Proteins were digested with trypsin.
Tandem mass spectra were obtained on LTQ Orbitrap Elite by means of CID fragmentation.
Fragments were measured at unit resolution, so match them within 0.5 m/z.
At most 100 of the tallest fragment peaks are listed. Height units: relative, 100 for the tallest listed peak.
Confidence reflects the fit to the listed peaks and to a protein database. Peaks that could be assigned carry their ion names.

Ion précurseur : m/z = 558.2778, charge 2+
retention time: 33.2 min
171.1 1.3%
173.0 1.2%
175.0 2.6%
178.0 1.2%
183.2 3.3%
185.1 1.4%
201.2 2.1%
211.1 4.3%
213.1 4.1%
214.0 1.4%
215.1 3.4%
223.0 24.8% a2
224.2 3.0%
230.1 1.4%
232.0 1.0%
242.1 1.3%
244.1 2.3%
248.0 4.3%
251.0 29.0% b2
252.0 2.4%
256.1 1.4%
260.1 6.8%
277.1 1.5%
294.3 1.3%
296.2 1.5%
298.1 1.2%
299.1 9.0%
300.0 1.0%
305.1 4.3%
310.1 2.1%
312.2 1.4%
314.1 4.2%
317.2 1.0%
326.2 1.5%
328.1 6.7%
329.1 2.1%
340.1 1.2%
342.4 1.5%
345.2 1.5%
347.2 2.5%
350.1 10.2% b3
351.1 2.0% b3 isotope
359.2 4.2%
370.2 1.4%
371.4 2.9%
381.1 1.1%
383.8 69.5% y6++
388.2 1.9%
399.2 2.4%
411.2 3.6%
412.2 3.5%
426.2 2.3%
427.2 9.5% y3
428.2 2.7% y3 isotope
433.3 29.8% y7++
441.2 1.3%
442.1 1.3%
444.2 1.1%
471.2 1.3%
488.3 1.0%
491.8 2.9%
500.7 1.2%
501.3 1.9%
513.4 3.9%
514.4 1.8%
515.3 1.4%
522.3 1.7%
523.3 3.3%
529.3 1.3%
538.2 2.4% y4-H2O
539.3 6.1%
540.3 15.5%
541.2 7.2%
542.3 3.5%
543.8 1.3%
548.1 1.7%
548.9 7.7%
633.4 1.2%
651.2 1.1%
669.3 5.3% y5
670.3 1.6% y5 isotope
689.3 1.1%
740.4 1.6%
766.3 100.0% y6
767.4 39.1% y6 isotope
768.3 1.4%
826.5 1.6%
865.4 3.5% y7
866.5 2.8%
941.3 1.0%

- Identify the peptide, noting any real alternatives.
  1. SYVPIEHRD | 99%

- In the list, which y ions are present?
  y3, y5, y6 and y7.

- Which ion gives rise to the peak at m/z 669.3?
  m/z: 669.3 | Ion: y5 | Description: the last 5 residues (IEHRD), charge 1+

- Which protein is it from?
  Citrate synthase (HNR31_000537, A0A7V9Z4C9), residues 364 to 372.

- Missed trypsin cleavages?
  Uncut after R8; total 1.